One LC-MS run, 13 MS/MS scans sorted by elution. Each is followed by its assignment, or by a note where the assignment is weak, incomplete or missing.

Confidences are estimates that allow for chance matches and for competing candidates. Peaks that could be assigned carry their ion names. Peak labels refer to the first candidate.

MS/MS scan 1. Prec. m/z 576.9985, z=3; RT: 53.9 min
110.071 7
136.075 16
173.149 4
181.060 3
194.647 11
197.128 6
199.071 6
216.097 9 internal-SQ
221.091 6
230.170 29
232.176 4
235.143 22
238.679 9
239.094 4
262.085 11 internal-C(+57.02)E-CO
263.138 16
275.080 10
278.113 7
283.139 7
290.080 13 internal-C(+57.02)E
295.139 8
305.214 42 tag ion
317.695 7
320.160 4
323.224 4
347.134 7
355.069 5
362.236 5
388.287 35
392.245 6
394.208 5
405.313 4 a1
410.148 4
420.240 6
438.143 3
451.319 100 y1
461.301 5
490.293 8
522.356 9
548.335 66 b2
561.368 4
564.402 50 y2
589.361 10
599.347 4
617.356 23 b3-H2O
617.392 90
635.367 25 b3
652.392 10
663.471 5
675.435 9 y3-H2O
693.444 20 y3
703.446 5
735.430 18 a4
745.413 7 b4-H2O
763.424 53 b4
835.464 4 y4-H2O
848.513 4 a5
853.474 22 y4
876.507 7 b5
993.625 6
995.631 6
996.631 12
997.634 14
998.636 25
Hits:
#1 K(+304.21)DSQIC(+57.02)ELK(+304.21), 0.98
Calculated mass: 1727.9737 Da
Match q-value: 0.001

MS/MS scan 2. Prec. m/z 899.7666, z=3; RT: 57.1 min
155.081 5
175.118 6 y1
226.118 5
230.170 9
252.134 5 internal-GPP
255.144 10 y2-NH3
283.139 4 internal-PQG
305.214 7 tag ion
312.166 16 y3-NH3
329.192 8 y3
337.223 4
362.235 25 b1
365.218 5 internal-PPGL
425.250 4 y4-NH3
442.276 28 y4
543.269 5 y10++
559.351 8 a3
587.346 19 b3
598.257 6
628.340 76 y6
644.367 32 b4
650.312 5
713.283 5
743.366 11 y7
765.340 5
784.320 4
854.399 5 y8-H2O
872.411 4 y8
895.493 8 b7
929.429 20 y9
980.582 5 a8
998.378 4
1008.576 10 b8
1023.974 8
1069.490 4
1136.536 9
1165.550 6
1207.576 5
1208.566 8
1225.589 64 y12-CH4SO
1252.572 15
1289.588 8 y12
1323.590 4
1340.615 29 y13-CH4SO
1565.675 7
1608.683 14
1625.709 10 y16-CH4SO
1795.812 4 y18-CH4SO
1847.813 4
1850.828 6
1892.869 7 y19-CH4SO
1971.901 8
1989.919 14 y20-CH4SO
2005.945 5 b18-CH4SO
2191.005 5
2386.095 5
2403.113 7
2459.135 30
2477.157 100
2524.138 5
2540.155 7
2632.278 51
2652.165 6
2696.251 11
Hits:
#1 (+304.21)-GPQGPPGLP(+15.99)GDDGM(+15.99)RGEDGEIGPR, 0.70

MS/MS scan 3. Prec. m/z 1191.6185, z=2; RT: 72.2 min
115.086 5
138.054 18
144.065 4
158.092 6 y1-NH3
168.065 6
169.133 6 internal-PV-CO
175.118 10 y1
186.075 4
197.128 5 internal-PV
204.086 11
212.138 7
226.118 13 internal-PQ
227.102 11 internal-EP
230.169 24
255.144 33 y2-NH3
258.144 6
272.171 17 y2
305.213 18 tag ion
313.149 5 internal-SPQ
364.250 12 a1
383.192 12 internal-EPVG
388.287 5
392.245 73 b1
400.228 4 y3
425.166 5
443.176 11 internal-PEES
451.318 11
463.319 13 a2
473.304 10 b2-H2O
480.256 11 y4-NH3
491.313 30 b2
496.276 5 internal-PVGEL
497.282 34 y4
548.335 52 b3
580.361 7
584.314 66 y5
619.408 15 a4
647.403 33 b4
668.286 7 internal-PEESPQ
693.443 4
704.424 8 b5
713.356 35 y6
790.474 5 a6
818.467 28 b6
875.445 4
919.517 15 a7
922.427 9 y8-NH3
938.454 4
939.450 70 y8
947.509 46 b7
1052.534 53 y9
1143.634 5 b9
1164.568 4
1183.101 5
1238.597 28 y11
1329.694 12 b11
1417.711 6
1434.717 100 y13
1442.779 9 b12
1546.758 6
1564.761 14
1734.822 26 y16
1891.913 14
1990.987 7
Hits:
#1 (+304.21)-SVGVGNEPVGELPEESPQPR selected as M+1, 0.99
Calculated mass: 2380.2195 Da
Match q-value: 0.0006

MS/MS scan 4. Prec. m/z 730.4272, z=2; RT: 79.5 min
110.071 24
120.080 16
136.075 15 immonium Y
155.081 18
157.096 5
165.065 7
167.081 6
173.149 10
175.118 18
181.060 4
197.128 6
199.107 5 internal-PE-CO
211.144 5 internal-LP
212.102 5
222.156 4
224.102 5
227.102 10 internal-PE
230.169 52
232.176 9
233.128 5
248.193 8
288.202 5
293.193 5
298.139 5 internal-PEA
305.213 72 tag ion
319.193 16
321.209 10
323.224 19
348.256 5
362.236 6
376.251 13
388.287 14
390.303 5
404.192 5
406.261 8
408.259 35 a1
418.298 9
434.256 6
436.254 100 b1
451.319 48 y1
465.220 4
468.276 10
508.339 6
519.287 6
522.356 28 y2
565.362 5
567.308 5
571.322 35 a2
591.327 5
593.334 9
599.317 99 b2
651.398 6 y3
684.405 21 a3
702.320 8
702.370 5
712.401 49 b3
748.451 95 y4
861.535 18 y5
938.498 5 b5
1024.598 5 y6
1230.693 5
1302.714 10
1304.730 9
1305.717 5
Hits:
#1 (+304.21)-MYLPEAK(+304.21), 0.99
Calculated mass: 1458.8402 Da
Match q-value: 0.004
Peptide ends: one end was not made by the enzyme

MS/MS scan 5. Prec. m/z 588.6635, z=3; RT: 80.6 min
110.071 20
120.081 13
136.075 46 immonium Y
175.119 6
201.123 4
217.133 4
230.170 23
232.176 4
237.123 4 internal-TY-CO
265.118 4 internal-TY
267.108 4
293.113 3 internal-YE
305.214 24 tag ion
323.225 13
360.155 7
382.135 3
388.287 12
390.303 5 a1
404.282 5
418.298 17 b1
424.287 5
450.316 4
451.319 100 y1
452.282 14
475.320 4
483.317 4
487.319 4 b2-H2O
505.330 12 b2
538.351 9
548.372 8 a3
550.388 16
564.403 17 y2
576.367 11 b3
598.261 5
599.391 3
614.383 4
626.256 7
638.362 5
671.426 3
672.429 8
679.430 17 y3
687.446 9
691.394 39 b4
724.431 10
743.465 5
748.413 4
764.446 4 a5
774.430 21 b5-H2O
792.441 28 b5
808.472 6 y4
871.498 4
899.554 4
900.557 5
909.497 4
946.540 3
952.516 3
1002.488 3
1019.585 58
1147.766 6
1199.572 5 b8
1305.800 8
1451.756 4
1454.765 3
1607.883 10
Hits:
#1 (+304.21)-LSADTYEDLK(+304.21) selected as M+1, 0.99
Calculated mass: 1761.9646 Da
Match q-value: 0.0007

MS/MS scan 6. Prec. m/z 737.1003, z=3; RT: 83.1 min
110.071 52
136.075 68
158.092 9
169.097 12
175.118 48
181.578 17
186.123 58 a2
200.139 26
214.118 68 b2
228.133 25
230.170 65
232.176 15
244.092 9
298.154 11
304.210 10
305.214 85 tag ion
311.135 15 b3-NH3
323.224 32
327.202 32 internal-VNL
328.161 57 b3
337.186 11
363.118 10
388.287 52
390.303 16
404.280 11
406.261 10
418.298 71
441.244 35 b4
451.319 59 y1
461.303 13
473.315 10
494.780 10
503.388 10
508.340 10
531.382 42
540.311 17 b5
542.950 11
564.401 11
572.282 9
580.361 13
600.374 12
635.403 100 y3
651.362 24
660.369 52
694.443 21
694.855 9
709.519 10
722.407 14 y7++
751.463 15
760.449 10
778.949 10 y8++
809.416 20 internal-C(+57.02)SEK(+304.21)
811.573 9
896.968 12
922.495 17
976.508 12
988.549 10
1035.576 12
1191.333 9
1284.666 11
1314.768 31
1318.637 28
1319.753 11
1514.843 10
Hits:
#1 NVNLVLLC(+57.02)SEK(+304.21)PSK(+304.21), 0.99
Calculated mass: 2208.2797 Da
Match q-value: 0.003

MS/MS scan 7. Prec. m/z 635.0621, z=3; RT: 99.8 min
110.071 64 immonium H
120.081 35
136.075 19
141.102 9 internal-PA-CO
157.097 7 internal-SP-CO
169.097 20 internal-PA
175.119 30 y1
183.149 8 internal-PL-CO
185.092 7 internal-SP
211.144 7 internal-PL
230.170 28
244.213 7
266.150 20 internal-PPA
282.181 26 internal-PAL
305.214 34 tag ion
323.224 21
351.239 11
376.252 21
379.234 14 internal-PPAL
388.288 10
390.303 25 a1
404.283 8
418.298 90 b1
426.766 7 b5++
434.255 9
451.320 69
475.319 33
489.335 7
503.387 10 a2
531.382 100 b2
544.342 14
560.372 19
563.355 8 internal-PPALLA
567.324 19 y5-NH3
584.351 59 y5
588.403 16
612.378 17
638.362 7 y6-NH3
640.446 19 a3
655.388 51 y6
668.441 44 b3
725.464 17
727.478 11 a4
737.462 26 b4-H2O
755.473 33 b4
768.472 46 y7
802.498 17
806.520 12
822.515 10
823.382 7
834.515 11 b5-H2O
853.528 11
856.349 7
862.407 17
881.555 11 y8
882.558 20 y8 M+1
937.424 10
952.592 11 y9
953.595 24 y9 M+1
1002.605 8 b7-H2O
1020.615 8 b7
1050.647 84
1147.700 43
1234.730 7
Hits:
#1 (+304.21)-LLHSPPALLAPLAQR selected as M+2, 0.99
Calculated mass: 1900.1583 Da
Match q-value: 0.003

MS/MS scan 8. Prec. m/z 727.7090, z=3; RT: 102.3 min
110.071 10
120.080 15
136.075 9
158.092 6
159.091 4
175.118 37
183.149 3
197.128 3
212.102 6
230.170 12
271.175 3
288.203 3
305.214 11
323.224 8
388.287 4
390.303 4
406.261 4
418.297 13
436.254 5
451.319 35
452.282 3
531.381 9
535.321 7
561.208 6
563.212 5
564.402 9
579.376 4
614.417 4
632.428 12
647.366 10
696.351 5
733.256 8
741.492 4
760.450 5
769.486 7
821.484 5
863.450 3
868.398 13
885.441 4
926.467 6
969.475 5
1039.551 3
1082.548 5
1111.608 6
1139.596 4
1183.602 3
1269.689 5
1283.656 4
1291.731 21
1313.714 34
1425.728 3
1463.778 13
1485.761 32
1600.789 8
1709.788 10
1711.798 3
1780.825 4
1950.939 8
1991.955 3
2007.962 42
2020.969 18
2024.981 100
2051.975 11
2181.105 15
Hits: unassigned

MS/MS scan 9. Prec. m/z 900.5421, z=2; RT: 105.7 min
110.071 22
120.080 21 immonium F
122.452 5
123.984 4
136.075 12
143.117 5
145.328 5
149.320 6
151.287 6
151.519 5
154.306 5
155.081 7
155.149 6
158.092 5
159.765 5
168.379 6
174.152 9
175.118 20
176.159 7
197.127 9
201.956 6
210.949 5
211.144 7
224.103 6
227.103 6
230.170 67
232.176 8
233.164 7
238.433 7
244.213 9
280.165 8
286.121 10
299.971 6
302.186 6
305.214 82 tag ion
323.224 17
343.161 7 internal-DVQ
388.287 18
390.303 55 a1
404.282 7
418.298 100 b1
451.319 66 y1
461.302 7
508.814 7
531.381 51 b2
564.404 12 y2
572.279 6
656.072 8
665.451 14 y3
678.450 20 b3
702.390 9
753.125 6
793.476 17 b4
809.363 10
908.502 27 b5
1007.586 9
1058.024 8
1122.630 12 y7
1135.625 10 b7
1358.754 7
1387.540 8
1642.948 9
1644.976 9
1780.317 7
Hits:
#1 (+304.21)-LLFN(+0.98)DVQTLK(+304.21), 0.99
Calculated mass: 1799.0690 Da
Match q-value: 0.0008

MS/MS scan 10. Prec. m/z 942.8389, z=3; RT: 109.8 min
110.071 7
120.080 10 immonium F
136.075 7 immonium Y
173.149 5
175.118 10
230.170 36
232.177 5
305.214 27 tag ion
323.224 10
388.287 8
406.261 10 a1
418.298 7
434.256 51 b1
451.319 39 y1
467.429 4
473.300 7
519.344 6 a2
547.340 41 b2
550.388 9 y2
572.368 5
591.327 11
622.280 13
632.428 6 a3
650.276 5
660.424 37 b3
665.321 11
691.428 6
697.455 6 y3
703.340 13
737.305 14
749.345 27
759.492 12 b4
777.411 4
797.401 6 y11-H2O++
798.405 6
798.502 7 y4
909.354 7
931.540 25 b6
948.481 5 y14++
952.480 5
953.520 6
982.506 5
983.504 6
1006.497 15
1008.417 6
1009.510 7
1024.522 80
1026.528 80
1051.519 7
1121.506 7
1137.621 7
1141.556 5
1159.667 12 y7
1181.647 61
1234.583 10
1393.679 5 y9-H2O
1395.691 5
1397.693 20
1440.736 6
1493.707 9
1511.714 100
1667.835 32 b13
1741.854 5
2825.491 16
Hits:
#1 (+304.21)-EILVGDVGQTVDDPYTTFVK(+304.21), carrying a sodium ion in place of a proton (+21.982 Da) at an undetermined site, 0.90

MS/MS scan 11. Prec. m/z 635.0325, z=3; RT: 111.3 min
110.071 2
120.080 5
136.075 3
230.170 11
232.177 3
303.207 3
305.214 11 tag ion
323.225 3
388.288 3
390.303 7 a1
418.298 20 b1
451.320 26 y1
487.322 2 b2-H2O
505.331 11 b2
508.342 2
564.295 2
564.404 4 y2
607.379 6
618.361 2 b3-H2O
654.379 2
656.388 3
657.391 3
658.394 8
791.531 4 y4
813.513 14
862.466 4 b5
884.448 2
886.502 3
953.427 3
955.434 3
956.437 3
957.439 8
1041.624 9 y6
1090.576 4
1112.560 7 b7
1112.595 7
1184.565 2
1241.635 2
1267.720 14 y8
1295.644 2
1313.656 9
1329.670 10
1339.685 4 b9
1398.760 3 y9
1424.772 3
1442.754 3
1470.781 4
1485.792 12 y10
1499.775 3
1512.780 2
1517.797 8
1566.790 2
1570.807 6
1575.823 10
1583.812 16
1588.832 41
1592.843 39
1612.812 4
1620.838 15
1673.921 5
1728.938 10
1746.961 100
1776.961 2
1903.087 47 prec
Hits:
#1 (+304.21)-ISMPEIDLNLK(+304.21) with a sodium ion in place of a proton (+21.982 Da) (unlocalised), 0.90

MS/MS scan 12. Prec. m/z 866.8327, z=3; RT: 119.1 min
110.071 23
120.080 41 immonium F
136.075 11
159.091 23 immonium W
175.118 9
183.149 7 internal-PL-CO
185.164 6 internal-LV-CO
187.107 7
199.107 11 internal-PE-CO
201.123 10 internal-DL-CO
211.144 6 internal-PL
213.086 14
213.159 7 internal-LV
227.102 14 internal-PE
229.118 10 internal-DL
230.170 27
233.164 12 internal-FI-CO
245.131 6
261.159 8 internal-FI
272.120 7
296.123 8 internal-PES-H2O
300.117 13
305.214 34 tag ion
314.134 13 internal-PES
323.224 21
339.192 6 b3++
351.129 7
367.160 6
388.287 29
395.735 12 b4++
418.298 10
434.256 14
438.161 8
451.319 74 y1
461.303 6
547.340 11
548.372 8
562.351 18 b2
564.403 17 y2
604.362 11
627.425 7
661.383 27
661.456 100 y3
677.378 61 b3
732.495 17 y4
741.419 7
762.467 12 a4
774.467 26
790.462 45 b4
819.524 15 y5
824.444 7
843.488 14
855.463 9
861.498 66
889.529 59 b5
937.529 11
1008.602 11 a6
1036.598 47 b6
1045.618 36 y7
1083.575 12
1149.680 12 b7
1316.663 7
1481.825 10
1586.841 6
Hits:
#1 K(+304.21)EDLVFIFWAPESAPLK(+304.21), 0.99
Calculated mass: 2597.4754 Da
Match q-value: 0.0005

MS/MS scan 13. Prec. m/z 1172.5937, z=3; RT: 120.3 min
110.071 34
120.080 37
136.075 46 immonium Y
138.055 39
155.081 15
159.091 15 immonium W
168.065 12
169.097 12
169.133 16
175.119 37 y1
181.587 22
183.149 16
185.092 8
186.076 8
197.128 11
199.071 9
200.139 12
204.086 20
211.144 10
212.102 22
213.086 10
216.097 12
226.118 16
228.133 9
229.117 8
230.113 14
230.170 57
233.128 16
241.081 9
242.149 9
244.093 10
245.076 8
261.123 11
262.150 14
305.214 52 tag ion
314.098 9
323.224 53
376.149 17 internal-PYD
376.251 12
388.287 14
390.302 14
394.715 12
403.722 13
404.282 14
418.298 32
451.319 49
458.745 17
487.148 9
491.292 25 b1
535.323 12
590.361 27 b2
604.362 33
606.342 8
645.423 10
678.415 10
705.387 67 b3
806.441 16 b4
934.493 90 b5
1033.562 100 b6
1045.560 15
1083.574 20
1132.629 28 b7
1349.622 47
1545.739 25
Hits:
#1 (+304.21)-WVDTQVVLALPYDTPVP(+15.99)GYMNNTVNTMR selected as M+1, 0.55
#2 (+304.21)-WVDTQVVLALPYDTPVPGYM(+15.99)NNTVNTMR selected as M+1, 0.20
#3 (+304.21)-WVDTQVVLALPYDTPVPGYMNNTVNTM(+15.99)R selected as M+1, 0.10

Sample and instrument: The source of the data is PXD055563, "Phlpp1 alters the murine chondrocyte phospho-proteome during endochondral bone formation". The sample analysed here came from Mus musculus. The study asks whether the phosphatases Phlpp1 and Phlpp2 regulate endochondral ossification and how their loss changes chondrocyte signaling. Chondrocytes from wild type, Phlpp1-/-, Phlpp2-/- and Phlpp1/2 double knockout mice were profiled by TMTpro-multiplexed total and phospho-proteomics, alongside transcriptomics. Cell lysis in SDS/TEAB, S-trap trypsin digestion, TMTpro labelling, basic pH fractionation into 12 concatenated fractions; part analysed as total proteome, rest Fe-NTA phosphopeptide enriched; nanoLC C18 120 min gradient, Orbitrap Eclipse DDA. Sample conditions: material: chondrocytes; extract: total protein (unenriched); fraction: 12. Peptides were produced with trypsin as the protease.